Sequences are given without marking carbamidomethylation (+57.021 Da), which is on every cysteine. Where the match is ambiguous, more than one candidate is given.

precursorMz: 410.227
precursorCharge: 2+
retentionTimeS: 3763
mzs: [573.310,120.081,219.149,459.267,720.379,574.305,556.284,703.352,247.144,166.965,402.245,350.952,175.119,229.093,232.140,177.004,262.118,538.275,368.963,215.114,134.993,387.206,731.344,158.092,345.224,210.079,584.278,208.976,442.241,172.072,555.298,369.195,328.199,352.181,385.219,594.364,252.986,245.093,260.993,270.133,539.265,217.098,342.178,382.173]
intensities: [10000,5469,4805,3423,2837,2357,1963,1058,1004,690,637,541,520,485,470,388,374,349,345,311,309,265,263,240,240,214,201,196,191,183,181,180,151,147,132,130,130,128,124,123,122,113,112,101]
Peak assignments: y1 at 175.119, y2 at 232.140, y3 at 345.224, y4 at 402.245, y5 at 459.267, y6 at 573.310, y7 at 720.379, b2 at 247.144, y1-NH3 at 158.092, y2-NH3 at 215.114, y3-NH3 at 328.199, y4-NH3 at 385.219, y5-NH3 at 442.241, y6-NH3 at 556.284, y7-NH3 at 703.352, y7-NH3^2 at 352.181, a2 at 219.149, internal NG at 172.072, internal NGG at 229.093, internal FN at 262.118, internal NGGL at 342.178, imm(F) at 120.081
Assignment: VFNGGLGR (almost certain)
Modifications: none; Elemental formula: C36H58N12O10; Theoretical neutral mass: 818.4399 Da; Explained intensity: 82%; Bonds covered: 7 of 7; Taxon: Homo sapiens; Measured neutral mass: 818.439 Da; Residues whose order the peaks leave open: none

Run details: The sample is from Homo sapiens. enzyme=trypsin. Spectra were acquired by HCD fragmentation.